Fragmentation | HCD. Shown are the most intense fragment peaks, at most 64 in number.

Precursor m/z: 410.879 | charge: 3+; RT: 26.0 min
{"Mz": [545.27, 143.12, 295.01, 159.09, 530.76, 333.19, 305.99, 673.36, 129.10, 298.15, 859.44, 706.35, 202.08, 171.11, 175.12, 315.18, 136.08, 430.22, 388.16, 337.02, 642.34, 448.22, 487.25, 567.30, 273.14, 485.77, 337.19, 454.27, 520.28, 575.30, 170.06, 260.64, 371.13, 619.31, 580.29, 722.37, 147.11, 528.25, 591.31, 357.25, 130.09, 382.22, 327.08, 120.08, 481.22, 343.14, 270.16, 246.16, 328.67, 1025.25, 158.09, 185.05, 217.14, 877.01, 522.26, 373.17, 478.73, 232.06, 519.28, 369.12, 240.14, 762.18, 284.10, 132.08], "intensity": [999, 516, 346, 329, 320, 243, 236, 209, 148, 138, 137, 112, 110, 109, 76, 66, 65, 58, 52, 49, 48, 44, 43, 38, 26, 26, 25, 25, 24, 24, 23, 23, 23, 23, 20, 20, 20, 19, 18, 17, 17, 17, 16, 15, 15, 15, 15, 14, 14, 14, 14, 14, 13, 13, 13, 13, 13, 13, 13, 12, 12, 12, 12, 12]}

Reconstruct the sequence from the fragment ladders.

At charge 3+, a precursor m/z of 410.879 gives a neutral mass of 1229.615 Da.

The y series is read from the C-terminus and starts from water plus a proton (19.018):
y1 175.12: +156.10 = R
y2 246.16: +71.04 = A
y3 333.19: +87.03 = S
y4 448.22: +115.03 = D
y5 545.27: +97.05 = P
y6 673.36: +128.09 = K
y7 859.44: +186.08 = W
Remaining mass between the last y ion and MH+: 371.18 = an unread stretch

That gives {371.18}WKPDSAR; these steps do not settle the rest.

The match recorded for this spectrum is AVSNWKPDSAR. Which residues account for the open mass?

AVSN accounts for the 371.18 gap (calc. 371.180).
Whole peptide: calculated 1229.615 Da, measured 1229.615.

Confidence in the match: very strong
Fragment ions:
* 143.12 = a2
* 158.09 = y1-17
* 159.09 = imm W
* 171.11 = b2
* 175.12 = y1
* 202.08 = internal SN
* 240.14 = b3-18
* 246.16 = y2
* 273.14 = y5(2+)
* 315.18 = y3-18
* 328.67 = y6-17(2+)
* 333.19 = y3
* 337.19 = y6(2+)
* 388.16 = internal SNW
* 430.22 = y7(2+)
* 448.22 = y4
* 478.73 = y8-17(2+)
* 487.25 = y8(2+)
* 528.25 = y5-17
* 530.76 = y9(2+)
* 545.27 = y5
* 580.29 = y10(2+)
* 673.36 = y6
* 859.44 = y7